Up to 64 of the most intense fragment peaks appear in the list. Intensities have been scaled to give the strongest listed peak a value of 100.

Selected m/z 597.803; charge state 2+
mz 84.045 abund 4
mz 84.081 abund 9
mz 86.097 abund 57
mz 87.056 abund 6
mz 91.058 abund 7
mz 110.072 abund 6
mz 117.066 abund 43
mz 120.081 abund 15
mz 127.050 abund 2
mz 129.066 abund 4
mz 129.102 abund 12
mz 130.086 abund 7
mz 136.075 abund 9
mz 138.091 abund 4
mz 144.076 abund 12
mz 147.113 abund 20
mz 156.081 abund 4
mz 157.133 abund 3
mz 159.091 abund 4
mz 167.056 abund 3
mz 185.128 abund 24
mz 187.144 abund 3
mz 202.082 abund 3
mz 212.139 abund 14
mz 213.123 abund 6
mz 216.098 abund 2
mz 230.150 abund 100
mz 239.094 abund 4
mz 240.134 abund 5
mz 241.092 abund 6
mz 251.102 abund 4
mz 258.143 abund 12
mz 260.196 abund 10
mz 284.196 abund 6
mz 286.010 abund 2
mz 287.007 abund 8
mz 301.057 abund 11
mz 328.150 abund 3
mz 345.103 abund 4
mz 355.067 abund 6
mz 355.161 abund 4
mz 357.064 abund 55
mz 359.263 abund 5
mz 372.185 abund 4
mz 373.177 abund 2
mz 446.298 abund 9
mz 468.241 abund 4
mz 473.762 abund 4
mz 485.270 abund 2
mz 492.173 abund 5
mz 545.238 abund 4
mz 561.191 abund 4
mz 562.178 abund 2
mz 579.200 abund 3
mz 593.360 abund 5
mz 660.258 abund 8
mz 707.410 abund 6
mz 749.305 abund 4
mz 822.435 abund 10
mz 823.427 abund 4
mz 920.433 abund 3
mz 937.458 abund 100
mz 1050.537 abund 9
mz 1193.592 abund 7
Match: (cam)-SLDDNFSVIK (moderate, 65%)
Observed mass: 1193.591 Da
Peak assignments:
147.113	y1+
260.196	y2+
359.263	y3+
446.298	y4+
593.360	y5+
707.410	y6+
822.435	y7+
937.458	y8+
1050.537	y9+
258.143	b2+
373.177	b3+
749.305	b6+
129.102	y1-H2O+
130.086	y1-NH3+
920.433	y8-NH3+
240.134	b2-H2O+
355.161	b3-H2O+
117.066	a1+
230.150	a2+
345.103	internal DDN
492.173	internal DDNF
84.081	immonium K-NH3
86.097	immonium L/I
87.056	immonium N
120.081	immonium F

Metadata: The sample derives from Flavobacterium johnsoniae. Experimental condition: strain: CJ1827 (streptomycin-resistant derivative of ATCC 17061); material: cell lysate; medium: Casitone Yeast Extract (CYE); extract: anti-GFP co-immunoprecipitation after DSSO cross-linking. Cleavage enzyme: trypsin. Spectra were acquired on Q Exactive Plus. Multiply charged fragments may be listed at their singly charged m/z, since the data were charge-deconvoluted.